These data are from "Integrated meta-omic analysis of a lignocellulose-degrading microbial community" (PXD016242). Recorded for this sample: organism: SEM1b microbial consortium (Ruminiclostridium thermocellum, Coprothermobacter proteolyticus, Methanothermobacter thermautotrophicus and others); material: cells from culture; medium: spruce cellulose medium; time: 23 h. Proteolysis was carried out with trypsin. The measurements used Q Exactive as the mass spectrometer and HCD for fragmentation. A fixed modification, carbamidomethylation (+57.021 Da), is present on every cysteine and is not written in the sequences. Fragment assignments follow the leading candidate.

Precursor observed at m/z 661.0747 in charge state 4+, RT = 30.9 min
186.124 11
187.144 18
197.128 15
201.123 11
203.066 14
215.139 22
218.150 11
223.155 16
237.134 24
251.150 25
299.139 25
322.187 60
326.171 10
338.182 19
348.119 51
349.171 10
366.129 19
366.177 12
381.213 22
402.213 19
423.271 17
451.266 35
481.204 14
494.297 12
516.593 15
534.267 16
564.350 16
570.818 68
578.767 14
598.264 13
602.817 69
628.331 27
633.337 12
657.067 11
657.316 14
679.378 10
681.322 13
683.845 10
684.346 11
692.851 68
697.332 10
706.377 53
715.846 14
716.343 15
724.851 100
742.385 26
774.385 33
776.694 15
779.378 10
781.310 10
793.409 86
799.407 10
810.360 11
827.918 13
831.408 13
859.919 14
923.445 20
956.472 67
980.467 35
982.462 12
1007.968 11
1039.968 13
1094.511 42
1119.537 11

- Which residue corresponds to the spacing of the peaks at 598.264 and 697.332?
  The gap amounts to 99.068; the matching residue is valine (V) at residue mass 99.068.

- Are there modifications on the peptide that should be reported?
  Yes, as follows: oxidation on M19.

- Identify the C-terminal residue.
  The residue is arginine (R).

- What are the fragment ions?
  322.187: y(2)
598.264: y(4)
697.332: y(5)
349.171: y(5)++
602.817: y(9)++
402.213: y(9)+++
724.851: y(11)++
774.385: y(12)++
516.593: y(12)+++
831.408: y(13)++
859.919: y(14)++
776.694: y(19)+++
215.139: b(2)
451.266: b(4)
564.350: b(5)
679.378: b(6)
923.445: b(8)
980.467: b(9)
1094.511: b(10)
534.267: y(4)-CH4SO
633.337: y(5)-CH4SO
570.818: y(9)-CH4SO++
692.851: y(11)-CH4SO++
715.846: y(11)-H2O++
716.343: y(11)-NH3++
742.385: y(12)-CH4SO++
799.407: y(13)-CH4SO++
827.918: y(14)-CH4SO++
197.128: b(2)-H2O
187.144: a(2)
423.271: a(4)
201.123: internal-TV
223.155: internal-HL-CO
237.134: internal-VH
251.150: internal-HL
338.182: internal-TVH
366.177: internal-HLD
481.204: internal-HLDD

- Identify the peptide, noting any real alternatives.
  ITVHLDDEGNVEDTRLHVM[+15.9949]EFR, probability 99%